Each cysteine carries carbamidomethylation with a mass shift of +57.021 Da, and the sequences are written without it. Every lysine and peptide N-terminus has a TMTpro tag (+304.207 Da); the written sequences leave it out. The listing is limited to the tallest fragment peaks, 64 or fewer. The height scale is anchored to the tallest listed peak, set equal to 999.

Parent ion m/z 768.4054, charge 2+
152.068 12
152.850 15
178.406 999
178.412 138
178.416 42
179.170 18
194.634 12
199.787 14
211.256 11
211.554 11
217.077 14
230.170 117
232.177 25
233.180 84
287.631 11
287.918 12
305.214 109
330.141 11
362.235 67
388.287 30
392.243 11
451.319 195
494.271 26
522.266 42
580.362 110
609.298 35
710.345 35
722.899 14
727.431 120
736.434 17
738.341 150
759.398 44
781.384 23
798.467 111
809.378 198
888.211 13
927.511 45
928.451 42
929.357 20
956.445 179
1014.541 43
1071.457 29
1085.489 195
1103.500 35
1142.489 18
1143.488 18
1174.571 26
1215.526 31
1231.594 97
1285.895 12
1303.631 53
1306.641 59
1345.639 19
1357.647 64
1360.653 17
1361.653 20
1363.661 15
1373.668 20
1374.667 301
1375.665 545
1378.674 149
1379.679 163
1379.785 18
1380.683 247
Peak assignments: 305.214 [intact tag], 362.235 [b_1], 451.319 [y_1], 494.271 [a_2], 522.266 [b_2], 580.362 [y_2], 609.298 [b_3], 710.345 [a_4], 727.431 [y_3], 738.341 [b_4], 759.398 [p-H2O 2+], 781.384 [a_5], 798.467 [y_4], 809.378 [b_5], 927.511 [y_5], 928.451 [a_6], 956.445 [b_6], 1014.541 [y_6], 1085.489 [b_7], 1174.571 [y_7]
Candidates, best first:
1. GCSEAFEK	confident
PTMs: only the fixed ones; Molecular formula: C54[13C]14H108N12[15N]4O21S; Monoisotopic mass: 1534.7947 Da; Share of listed intensity explained: 33%; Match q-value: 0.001; Source protein: Elongation factor-like GTPase 1 (EFL1, Q7Z2Z2); Location: 933-940; Protein's organism: Homo sapiens; Residues whose order the peaks leave open: none

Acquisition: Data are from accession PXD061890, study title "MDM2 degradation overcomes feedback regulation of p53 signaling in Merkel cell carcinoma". Taxon: Homo sapiens. The digesting enzyme was trypsin. Spectra were recorded on Orbitrap Fusion Lumos using HCD fragmentation.